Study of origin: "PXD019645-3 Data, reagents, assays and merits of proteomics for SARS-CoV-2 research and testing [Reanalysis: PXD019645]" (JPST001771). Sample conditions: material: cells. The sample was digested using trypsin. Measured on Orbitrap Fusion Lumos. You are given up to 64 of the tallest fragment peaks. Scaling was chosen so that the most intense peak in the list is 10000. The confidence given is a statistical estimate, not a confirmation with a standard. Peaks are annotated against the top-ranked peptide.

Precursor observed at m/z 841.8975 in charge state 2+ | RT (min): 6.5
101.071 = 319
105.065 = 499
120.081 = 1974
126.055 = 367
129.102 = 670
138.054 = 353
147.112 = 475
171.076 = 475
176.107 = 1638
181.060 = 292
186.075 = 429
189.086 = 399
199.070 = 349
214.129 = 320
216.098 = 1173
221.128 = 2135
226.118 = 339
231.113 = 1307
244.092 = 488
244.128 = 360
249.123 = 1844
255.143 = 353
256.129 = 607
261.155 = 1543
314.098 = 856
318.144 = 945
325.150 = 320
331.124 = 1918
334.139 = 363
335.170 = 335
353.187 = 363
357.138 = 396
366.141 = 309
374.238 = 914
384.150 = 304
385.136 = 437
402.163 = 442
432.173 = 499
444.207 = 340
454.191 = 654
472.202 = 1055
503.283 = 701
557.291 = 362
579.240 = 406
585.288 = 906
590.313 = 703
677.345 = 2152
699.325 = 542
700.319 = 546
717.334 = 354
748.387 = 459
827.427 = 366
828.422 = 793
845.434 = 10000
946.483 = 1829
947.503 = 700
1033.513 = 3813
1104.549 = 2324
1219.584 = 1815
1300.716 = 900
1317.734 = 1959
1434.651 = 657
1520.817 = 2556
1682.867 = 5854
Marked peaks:
845.434 → y(8)
1033.513 → y(10)
1104.549 → y(11)
677.345 → y(6)
221.128 → a(2)
120.081 → imm F
331.124 → int SQD
249.123 → b(2)
946.483 → y(9)
1219.584 → y(12)
261.155 → y(2)
231.113 → b(2)-H2O
216.098 → int SQ
472.202 → int PASSE
318.144 → b(3)-H2O
374.238 → y(3)
585.288 → int PASSEL
590.313 → y(5)
503.283 → y(4)
129.102 → y(1)-H2O
256.129 → int PAS
432.173 → int TSQD
244.092 → int QD
171.076 → int TS-H2O
147.112 → y(1)
748.387 → y(7)
402.163 → int SQDA
579.240 → b(5)
189.086 → int TS
827.427 → y(8)-H2O
244.128 → y(2)-NH3
444.207 → int SELN
101.071 → imm Q
Proposed peptides: {"FTSQDASTPASSELNK": 0.99}
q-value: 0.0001
Neutral mass: 1681.780 Da